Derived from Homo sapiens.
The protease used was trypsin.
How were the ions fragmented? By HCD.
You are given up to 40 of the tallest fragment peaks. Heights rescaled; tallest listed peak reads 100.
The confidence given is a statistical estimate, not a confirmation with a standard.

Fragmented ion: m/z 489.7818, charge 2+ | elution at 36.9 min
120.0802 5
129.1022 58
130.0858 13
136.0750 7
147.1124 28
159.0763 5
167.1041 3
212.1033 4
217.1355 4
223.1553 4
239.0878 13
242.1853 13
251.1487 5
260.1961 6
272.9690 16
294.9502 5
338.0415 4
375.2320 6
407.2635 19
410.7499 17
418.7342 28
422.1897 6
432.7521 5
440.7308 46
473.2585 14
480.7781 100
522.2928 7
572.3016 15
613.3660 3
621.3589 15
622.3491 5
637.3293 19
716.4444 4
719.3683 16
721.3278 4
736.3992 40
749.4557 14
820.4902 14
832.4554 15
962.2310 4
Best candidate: GTAKVDFLK, very high
Modifications: none | Precursor mass error: -5.6 ppm | Matched intensity: 61% | Bond coverage: 7 of 8 | From protein: Leucine--tRNA ligase, cytoplasmic (LARS1, Q9P2J5) | Neutral mass: 977.549 Da | Stretches of unproven order: G1-T2
Peak assignments:
- y1, 147.1124
- y2, 260.1961
- y3, 407.2635
- y4, 522.2928
- y5, 621.3589
- y6, 749.4557
- y6++, 375.2320
- y7, 820.4902
- y7++, 410.7499
- b2, 159.0763
- b6, 572.3016
- b7, 719.3683
- b8, 832.4554
- y1-H2O, 129.1022
- y1-NH3, 130.0858
- y2-H2O, 242.1853
- b3-H2O, 212.1033
- precursor-H2O++, 480.7781
- imm F, 120.0802